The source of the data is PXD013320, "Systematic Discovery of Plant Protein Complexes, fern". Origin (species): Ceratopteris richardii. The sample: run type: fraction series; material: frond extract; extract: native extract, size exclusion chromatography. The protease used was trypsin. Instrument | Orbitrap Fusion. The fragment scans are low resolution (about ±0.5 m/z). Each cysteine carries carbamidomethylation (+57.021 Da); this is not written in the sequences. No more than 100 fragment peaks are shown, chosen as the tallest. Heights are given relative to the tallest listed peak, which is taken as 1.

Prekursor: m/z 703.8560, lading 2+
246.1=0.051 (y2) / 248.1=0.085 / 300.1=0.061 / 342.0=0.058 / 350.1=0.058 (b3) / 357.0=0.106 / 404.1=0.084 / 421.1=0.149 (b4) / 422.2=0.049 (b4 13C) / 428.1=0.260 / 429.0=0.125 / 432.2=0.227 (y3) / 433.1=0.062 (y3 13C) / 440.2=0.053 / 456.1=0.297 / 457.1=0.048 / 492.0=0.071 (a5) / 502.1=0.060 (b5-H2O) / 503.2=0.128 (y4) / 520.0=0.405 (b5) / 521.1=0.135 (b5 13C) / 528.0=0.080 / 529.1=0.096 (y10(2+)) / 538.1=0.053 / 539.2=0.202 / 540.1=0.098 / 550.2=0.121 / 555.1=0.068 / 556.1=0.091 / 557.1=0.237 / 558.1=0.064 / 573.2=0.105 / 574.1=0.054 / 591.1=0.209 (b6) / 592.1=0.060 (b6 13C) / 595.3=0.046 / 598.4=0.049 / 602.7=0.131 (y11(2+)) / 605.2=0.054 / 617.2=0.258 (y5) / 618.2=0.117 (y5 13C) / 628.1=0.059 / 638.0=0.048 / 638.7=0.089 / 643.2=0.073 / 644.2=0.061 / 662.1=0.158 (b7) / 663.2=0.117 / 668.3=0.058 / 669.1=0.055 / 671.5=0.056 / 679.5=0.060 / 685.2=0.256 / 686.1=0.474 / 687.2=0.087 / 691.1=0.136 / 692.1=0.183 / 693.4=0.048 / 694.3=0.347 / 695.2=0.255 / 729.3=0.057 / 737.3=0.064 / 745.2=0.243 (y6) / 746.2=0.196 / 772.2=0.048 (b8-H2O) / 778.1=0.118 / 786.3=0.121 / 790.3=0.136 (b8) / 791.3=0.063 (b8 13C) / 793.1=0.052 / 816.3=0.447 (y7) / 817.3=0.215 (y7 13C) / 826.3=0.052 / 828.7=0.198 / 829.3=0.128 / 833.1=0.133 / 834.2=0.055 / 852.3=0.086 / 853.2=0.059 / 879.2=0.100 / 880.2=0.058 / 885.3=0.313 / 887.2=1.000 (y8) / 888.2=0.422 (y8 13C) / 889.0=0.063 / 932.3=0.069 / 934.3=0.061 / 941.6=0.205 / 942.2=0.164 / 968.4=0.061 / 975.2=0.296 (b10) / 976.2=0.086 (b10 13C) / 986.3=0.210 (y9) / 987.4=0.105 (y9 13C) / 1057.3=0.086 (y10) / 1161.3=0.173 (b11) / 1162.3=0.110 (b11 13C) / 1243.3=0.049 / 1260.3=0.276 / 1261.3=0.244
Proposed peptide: SDFAVAAQNAWVK (prob. 99%)
Formula: C64H95N17O19
Theoretical neutral mass: 1405.6990 Da
Precursor mass error: -1.1 ppm
Share of listed intensity explained: 43%
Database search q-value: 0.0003
Protein match: Cytosolic triosephosphate isomerase (KP509_34G073300, A0A8T2QML5)
Protein positions: 58-70
Residues whose order the peaks leave open: S1-D2, V12-K13